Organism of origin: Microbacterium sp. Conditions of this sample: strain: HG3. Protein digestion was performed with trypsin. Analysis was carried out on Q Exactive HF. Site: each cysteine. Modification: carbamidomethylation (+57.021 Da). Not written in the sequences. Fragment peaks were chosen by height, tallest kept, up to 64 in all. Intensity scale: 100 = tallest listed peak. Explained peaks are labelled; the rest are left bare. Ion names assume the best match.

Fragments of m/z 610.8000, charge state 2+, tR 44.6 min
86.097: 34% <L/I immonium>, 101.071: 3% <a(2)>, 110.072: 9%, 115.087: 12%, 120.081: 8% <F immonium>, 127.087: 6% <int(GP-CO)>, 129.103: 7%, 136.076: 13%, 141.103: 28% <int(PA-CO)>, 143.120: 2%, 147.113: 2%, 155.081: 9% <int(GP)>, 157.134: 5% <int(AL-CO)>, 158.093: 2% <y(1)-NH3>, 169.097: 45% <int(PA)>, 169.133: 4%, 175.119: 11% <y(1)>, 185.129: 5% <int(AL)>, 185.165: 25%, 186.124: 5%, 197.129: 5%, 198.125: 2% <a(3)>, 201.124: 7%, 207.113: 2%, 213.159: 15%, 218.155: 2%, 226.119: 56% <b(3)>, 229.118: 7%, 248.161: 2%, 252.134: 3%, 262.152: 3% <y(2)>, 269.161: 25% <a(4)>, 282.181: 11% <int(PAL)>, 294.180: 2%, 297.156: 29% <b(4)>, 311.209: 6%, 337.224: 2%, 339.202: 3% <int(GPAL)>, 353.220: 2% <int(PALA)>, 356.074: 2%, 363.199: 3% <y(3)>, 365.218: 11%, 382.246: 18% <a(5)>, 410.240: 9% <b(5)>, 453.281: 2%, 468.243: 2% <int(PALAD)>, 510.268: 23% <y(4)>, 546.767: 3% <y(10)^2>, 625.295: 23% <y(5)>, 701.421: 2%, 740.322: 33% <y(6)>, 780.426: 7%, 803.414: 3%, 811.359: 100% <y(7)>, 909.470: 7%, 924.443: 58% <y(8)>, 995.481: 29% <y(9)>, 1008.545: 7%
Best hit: AGPALADDFTSR
Confidence: 99%
Formula: C52H81N15O19 | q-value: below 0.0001 | Neutral mass: 1219.585 Da